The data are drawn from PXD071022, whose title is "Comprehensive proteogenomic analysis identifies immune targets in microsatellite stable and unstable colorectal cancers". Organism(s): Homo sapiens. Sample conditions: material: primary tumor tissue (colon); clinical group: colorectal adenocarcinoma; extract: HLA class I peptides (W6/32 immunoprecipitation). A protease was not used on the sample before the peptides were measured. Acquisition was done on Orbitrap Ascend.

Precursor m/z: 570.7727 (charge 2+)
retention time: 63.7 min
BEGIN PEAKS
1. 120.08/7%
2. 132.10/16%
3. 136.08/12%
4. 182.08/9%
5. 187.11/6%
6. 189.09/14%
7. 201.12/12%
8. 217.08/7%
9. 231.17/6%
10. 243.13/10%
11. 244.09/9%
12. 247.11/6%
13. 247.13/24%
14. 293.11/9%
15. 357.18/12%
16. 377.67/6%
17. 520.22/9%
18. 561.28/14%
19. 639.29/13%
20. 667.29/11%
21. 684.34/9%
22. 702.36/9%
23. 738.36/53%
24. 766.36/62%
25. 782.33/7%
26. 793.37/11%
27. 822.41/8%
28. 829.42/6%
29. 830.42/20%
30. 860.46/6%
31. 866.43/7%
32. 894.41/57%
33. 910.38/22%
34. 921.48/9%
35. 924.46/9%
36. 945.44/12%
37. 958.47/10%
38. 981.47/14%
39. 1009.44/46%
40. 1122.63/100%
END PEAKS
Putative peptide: SEM(ox)RFVQDL
Conf.: very high
Lower-ranked matches: none
Formula: C48H77N13O17S
Calculated monoisotopic mass: 1139.5281 Da
Error: +2.4 ppm
Share of listed intensity explained: 56%
Bonds covered: 6 of 8
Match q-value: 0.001
Source protein: Death-associated protein kinase 3 (DAPK3, O43293)
Neutral mass: 1139.531 Da
Labelled peaks: 120.08 imm. F | 132.10 y1 | 189.09 a2 | 217.08 b2 | 247.13 y2 | 357.18 y3-H2O | 520.22 b4 | 639.29 a5 | 667.29 b5 | 702.36 b6-CH4SO | 738.36 a6 | 766.36 b6 | 830.42 b7-CH4SO | 860.46 y7-CH4SO | 894.41 b7 | 924.46 y7 | 945.44 b8-CH4SO | 1009.44 b8